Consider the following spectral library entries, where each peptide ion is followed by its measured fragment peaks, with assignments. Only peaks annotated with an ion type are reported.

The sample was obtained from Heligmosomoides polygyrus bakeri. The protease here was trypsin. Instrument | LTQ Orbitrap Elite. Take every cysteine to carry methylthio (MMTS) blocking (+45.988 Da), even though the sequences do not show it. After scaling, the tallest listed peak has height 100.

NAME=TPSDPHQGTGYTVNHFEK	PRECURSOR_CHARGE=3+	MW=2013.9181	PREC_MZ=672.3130
m/z,RA,label
147.112,6,y1
171.112,23,a2
199.107,18,b2
235.119,12,internal PH
276.152,6,y2
300.119,16,internal PSD
382.172,7,b7 2+
401.167,28,b4
410.686,7,b8 2+
423.225,8,y3
437.725,6,y7 2+
560.283,6,y4
606.283,5,y16 3+
612.768,6,b12-H2O 2+
635.279,5,b6
638.631,98,y17 3+
666.310,29,parent-H2O 3+
674.326,12,y5
681.822,8,y12-H2O 2+
690.832,6,y12 2+
759.361,13,y13 2+
773.392,10,y6
798.878,22,y14-H2O 2+
807.887,100,y14 2+
865.402,7,y15 2+
874.443,17,y7
899.910,7,y16-H2O 2+
908.916,40,y16 2+
957.442,21,y17 2+
1037.504,5,y8
1094.527,11,y9
1252.596,12,y11
P(correct): 0.99

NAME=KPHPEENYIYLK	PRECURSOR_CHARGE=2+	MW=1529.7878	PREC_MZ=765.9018
m/z,RA,label
110.070,9,imm H
129.101,11,y1-H2O
130.084,5,y1-NH3
136.075,15,imm Y
147.112,18,y1
209.130,4,b2-NH3
226.154,21,b2
235.118,20,internal PH
260.196,21,y2
345.203,14,b3-H2O
363.213,28,b3
423.260,18,y3
498.233,15,b8 2+
536.344,3,y4
554.775,14,b9 2+
584.798,14,y9 2+
633.252,3,internal PEENY
636.307,18,b10 2+
644.322,23,y10-H2O 2+
653.327,100,y10 2+
692.848,7,b11 2+
701.854,22,y11 2+
746.339,3,internal PEENYI
756.893,26,parent-H2O 2+
832.393,3,b7
995.457,14,b8
1071.533,5,y8
1108.540,24,b9
1168.587,52,y9
1271.604,20,b10
1305.647,15,y10
1384.689,10,b11
1402.701,4,y11
P(correct): 0.99